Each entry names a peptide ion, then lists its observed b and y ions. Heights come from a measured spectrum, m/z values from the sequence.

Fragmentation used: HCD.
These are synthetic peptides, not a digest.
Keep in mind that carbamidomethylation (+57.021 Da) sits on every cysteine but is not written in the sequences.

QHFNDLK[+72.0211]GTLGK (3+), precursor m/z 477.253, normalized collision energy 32
<pre>
475.287 <100.0> (y5+)
675.404 <68.8> (y6+)
204.134 <59.4> (y2+)
642.263 <34.6> (b5+)
147.113 <25.4> (y1+)
755.347 <23.0> (b6+)
317.218 <22.9> (y3+)
266.125 <14.0> (b2+)
418.266 <12.0> (y4+)
338.205 <10.6> (y6++)
413.193 <9.8> (b3+)
321.635 <9.3> (b5++)
651.346 <3.8> (y11++)
788.488 <3.2> (y7+)
527.236 <3.2> (b4+)
394.747 <3.0> (y7++)
264.122 <1.8> (b4++)
509.282 <1.1> (y9++)
159.113 <0.9> (y3++)
378.177 <0.7> (b6++)
1012.485 <0.3> (b8+)
209.637 <0.2> (y4++)
903.515 <0.1> (y8+)
</pre>

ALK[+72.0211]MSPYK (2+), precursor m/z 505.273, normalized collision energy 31
<pre>
825.417 <100.0> (y6+)
625.301 <65.5> (y5+)
407.229 <61.0> (y3+)
494.261 <49.7> (y4+)
147.113 <39.2> (y1+)
185.128 <33.9> (b2+)
385.245 <30.0> (b3+)
413.212 <23.2> (y6++)
469.754 <16.0> (y7++)
310.176 <11.7> (y2+)
603.317 <5.4> (b5+)
938.502 <1.6> (y7+)
700.370 <0.7> (b6+)
432.220 <0.4> (b7++)
</pre>

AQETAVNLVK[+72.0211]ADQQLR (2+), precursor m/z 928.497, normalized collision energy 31
<pre>
175.119 <100.0> (y1+)
930.500 <56.3> (y7+)
200.103 <29.7> (b2+)
1256.696 <26.7> (y10+)
1355.764 <23.4> (y11+)
1142.653 <16.6> (y9+)
288.203 <15.5> (y2+)
544.320 <13.7> (y4+)
659.347 <13.6> (y5+)
430.193 <10.4> (b4+)
827.426 <10.3> (b8+)
1029.569 <9.4> (y8+)
713.904 <7.4> (y12++)
1527.849 <6.9> (y13+)
416.262 <6.6> (y3+)
329.146 <6.5> (b3+)
1426.801 <5.0> (y12+)
1656.891 <4.6> (y14+)
926.494 <3.8> (b9+)
1440.733 <1.8> (b13+)
1312.674 <1.7> (b12+)
714.342 <1.2> (b7+)
</pre>

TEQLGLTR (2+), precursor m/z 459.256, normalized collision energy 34
<pre>
687.415 <100.0> (y6+)
446.272 <89.9> (y4+)
559.356 <73.1> (y5+)
175.119 <44.6> (y1+)
231.098 <37.0> (b2+)
276.167 <19.7> (y2+)
359.156 <16.1> (b3+)
389.251 <8.9> (y3+)
816.457 <7.7> (y7+)
223.640 <1.1> (y4++)
</pre>

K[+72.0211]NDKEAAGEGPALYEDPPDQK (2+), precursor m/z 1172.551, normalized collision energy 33
<pre>
584.304 <100.0> (y5+)
1760.797 <9.9> (b16+)
487.251 <7.9> (y4+)
829.389 <7.5> (y16++)
829.405 <7.5> (b7+)
1015.469 <5.6> (b9+)
1015.471 <5.6> (y19++)
275.171 <5.0> (y2+)
1353.664 <4.1> (b13+)
687.331 <3.1> (b5+)
1072.491 <3.1> (b10+)
1072.493 <3.1> (y20++)
886.427 <2.7> (b8+)
390.198 <2.3> (y3+)
</pre>

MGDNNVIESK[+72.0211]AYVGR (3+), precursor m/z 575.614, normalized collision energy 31
<pre>
175.119 <100.0> (y1+)
565.309 <86.1> (y5+)
494.272 <79.8> (y4+)
852.457 <59.8> (y7+)
331.209 <53.4> (y3+)
232.140 <42.3> (y2+)
532.182 <25.7> (b5+)
981.500 <24.7> (y8+)
631.250 <18.8> (b6+)
1094.584 <16.7> (y9+)
744.334 <15.4> (b7+)
383.216 <14.2> (y6++)
765.425 <12.2> (y6+)
426.732 <10.3> (y7++)
960.409 <7.7> (b9+)
775.861 <6.4> (b14++)
491.254 <5.1> (y8++)
304.096 <2.7> (b3+)
189.069 <2.3> (b2+)
873.377 <1.1> (b8+)
418.139 <0.9> (b4+)
654.351 <0.7> (y11++)
</pre>

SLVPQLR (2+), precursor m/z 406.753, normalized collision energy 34
<pre>
513.314 <100.0> (y4+)
201.123 <46.7> (b2+)
612.383 <26.2> (y5+)
175.119 <22.8> (y1+)
257.161 <16.7> (y4++)
416.262 <8.4> (y3+)
288.203 <6.9> (y2+)
300.192 <1.6> (b3+)
306.695 <0.6> (y5++)
</pre>

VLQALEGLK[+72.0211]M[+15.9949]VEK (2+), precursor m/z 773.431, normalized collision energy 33
<pre>
892.481 <100.0> (y7+)
1021.523 <83.7> (y8+)
341.218 <83.4> (b3+)
1205.645 <67.4> (y10+)
1134.608 <56.2> (y9+)
213.160 <51.9> (b2+)
412.255 <47.8> (b4+)
522.259 <36.5> (y4+)
722.375 <31.6> (y5+)
147.113 <24.9> (y1+)
375.224 <18.4> (y3+)
276.155 <15.2> (y2+)
835.459 <14.4> (y6+)
1333.703 <11.8> (y11+)
525.340 <11.2> (b5+)
1270.708 <11.0> (b11+)
711.404 <3.9> (b7+)
654.382 <3.7> (b6+)
824.488 <3.2> (b8+)
</pre>

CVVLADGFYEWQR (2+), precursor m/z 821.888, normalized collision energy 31
<pre>
260.106 <100.0> (b2+)
359.175 <60.6> (b3+)
1171.517 <49.5> (y9+)
985.453 <38.2> (y7+)
1284.601 <33.9> (y10+)
1100.480 <33.0> (y8+)
1383.669 <28.0> (y11+)
175.119 <20.5> (y1+)
489.257 <15.8> (y3+)
472.259 <14.6> (b4+)
781.363 <14.4> (y5+)
618.299 <9.7> (y4+)
928.431 <5.8> (y6+)
303.178 <5.1> (y2+)
543.296 <3.2> (b5+)
658.323 <1.6> (b6+)
1482.738 <0.8> (y12+)
715.344 <0.7> (b7+)
464.719 <0.2> (y6++)
862.413 <0.1> (b8+)
</pre>

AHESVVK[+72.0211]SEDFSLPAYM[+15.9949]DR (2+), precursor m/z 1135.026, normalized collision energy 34
<pre>
209.103 <100.0> (b2+)
338.146 <87.4> (b3+)
175.119 <66.1> (y1+)
623.315 <62.8> (b6+)
823.431 <38.1> (b7+)
524.246 <37.1> (b5+)
768.334 <33.6> (y6+)
425.178 <31.7> (b4+)
1446.621 <28.7> (y12+)
910.463 <26.5> (b8+)
1646.737 <19.1> (y13+)
1745.805 <19.0> (y14+)
</pre>

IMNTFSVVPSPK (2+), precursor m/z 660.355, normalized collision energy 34
<pre>
428.250 <100.0> (y4+)
1075.578 <52.9> (y10+)
713.419 <49.7> (y7+)
244.166 <43.6> (y2+)
860.488 <41.6> (y8+)
245.132 <26.7> (b2+)
527.319 <25.6> (y5+)
961.535 <22.2> (y9+)
1206.619 <14.4> (y11+)
626.387 <12.4> (y6+)
359.175 <9.3> (b3+)
331.198 <8.8> (y3+)
147.113 <7.3> (y1+)
460.222 <4.9> (b4+)
357.213 <1.3> (y7++)
607.291 <1.0> (b5+)
</pre>

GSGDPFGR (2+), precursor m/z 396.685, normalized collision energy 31
<pre>
476.262 <100.0> (y4+)
145.061 <54.3> (b2+)
175.119 <36.8> (y1+)
238.634 <34.8> (y4++)
379.209 <16.7> (y3+)
648.310 <16.5> (y6+)
232.140 <10.3> (y2+)
317.109 <10.2> (b4+)
591.289 <8.2> (y5+)
202.082 <7.0> (b3+)
368.175 <4.4> (y7++)
296.148 <4.3> (y5++)
414.162 <0.4> (b5+)
561.230 <0.2> (b6+)
</pre>

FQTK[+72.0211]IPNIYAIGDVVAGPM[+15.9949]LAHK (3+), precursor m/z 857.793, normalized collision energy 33
<pre>
1210.625 <100.0> (y12+)
840.440 <96.6> (y8+)
769.403 <84.6> (y7+)
276.134 <73.8> (b2+)
939.508 <73.1> (y9+)
690.382 <69.3> (b5+)
1014.562 <49.3> (b8+)
577.298 <35.5> (b4+)
577.305 <35.5> (y11++)
901.478 <35.2> (b7+)
941.498 <34.2> (y18++)
1323.709 <33.3> (y13+)
1038.576 <31.5> (y10+)
1394.746 <30.9> (y14+)
507.785 <30.5> (b8++)
712.381 <28.1> (y6+)
284.172 <27.0> (y2+)
377.182 <22.9> (b3+)
1153.603 <21.5> (y11+)
1557.809 <19.5> (y15+)
1248.662 <17.7> (b10+)
355.209 <17.3> (y3+)
589.316 <14.4> (b9++)
624.835 <11.9> (b10++)
147.113 <10.7> (y1+)
468.293 <10.2> (y4+)
420.723 <9.6> (y8++)
385.205 <8.9> (y7++)
1148.622 <8.7> (y21++)
1177.625 <8.1> (b9+)
451.243 <8.0> (b7++)
1881.989 <7.6> (y18+)
998.040 <5.2> (y19++)
1533.795 <4.6> (b13+)
470.258 <4.5> (y9++)
787.435 <3.9> (b6+)
356.694 <3.9> (y6++)
779.408 <3.2> (y15++)
</pre>

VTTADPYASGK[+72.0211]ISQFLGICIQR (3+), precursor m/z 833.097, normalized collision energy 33
<pre>
682.341 <100.0> (b13++)
175.119 <47.9> (y1+)
201.123 <36.3> (b2+)
1276.642 <15.5> (b12+)
819.388 <9.8> (b8+)
1163.558 <9.2> (b11+)
416.262 <8.9> (y3+)
488.235 <8.8> (b5+)
906.420 <8.1> (b9+)
963.442 <7.6> (b10+)
638.825 <6.1> (b12++)
</pre>